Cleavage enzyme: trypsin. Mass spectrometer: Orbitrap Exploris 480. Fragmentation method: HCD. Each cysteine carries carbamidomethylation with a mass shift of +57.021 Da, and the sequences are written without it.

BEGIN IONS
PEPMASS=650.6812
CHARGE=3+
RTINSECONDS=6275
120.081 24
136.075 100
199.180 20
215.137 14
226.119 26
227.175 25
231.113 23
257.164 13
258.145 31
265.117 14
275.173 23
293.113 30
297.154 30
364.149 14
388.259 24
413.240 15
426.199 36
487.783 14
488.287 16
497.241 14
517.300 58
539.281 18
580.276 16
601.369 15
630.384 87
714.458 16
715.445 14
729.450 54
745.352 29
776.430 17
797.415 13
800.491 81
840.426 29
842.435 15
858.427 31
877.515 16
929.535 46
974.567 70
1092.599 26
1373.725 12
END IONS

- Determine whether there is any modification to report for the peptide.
  No reportable modification.

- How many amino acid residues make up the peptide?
  17 residues long.

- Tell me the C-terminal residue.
  That is lysine (K).

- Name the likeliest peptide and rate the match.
  - FTAPQAELYEAVLEIQK - very strong

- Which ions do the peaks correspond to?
  * 120.081 = immonium F
* 136.075 = immonium Y
* 226.119 = int PQ
* 231.113 = b2-H2O
* 257.164 = y2-H2O
* 258.145 = y2-NH3
* 265.117 = int YE-CO
* 275.173 = y2
* 293.113 = int YE
* 364.149 = int YEA
* 388.259 = y3
* 413.240 = int EAVL
* 426.199 = int PQAE
* 517.300 = y4
* 539.281 = int PQAEL
* 630.384 = y5
* 729.450 = y6
* 745.352 = b7
* 800.491 = y7
* 840.426 = b8-H2O
* 929.535 = y8
* 1092.599 = y9